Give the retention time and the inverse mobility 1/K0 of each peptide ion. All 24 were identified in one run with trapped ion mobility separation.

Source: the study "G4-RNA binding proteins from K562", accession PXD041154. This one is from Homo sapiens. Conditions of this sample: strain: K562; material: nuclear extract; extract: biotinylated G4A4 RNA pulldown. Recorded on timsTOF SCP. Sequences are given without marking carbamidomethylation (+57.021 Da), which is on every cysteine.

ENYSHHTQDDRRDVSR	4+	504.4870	6.1	0.756
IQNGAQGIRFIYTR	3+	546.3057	24.1	0.844
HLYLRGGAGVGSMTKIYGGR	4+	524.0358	20.1	0.860
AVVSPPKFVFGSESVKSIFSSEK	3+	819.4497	33.1	1.056
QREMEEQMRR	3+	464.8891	8.0	0.736
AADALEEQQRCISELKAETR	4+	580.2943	22.9	0.829
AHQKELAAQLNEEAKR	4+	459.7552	12.1	0.764
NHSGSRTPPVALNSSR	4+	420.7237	9.9	0.759
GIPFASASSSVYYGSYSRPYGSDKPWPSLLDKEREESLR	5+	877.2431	31.0	1.051
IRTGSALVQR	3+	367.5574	11.3	0.700
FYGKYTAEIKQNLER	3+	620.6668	21.8	0.888
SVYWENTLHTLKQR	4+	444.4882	23.6	0.749
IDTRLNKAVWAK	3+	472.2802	17.7	0.778
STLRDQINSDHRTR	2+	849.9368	9.8	1.027
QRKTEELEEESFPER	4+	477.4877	15.8	0.795
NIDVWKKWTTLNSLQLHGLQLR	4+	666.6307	35.9	0.910
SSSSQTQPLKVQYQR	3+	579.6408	14.4	0.806
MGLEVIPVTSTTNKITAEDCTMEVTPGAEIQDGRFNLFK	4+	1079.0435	38.0	1.172
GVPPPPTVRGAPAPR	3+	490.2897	15.0	0.828
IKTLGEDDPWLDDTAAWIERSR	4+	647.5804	38.1	0.881
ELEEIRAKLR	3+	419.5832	16.7	0.728
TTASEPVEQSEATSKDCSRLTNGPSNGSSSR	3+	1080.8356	13.8	1.104
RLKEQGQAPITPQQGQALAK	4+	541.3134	14.3	0.882
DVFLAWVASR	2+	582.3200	41.2	0.866